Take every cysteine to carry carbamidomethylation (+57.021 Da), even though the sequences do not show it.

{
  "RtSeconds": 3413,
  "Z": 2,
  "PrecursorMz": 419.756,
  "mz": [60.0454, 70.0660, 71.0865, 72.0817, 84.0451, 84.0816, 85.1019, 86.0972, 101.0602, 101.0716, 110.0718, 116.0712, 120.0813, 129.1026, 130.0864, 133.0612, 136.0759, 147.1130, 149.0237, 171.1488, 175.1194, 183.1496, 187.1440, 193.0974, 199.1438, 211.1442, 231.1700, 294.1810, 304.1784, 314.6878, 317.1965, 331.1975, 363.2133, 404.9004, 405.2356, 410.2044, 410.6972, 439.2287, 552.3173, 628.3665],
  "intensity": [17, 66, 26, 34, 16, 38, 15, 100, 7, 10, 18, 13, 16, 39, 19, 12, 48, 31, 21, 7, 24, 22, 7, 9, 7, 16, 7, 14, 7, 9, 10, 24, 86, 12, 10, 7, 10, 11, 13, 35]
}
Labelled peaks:
- S immonium, 60.0454
- P immonium, 70.0660
- V immonium, 72.0817
- K-NH3 immonium, 84.0816
- L/I immonium, 86.0972
- y(1)-H2O, 129.1026
- y(1)-NH3, 130.0864
- y(1), 147.1130
- a(2), 183.1496
- b(2), 211.1442
- y(6)++, 314.6878
- y(3), 331.1975
- y(7)++, 363.2133
- y(6), 628.3665
First choice: IPPTVPSK
Confidence: 0.90
Competing matches: none close
PTMs: none
Formula: C39H67N9O11
Explained intensity: 60%
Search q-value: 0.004
Protein's organism: Saccharomyces cerevisiae
Order taken from the database: P3-V5, P6-S7

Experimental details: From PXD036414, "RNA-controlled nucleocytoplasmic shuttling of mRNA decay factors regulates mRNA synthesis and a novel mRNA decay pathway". organism=Saccharomyces cerevisiae. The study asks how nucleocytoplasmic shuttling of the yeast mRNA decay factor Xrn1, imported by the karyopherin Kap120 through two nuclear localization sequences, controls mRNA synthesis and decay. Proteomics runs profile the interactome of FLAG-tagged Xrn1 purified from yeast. Proteolysis: trypsin. The mass spectrometer used was Q Exactive, with HCD as the fragmentation method.